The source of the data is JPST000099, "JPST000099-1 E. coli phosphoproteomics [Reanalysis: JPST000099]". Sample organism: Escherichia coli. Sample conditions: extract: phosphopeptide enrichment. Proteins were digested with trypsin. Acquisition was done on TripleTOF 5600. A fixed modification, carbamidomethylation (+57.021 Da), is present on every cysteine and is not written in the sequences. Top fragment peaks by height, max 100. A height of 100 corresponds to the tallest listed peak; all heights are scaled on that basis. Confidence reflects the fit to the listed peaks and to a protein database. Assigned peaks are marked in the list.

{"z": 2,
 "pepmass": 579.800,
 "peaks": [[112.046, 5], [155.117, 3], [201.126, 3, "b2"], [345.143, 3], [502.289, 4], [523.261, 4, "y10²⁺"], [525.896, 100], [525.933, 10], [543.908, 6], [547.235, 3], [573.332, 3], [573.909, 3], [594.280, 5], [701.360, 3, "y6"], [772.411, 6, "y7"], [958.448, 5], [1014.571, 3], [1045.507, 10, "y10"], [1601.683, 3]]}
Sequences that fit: {"ISDAAQAHFAK": 0.90}
Matched intensity: 14% | Cleavages seen: 4 of 10 | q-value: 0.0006 | Observed mass: 1157.585 Da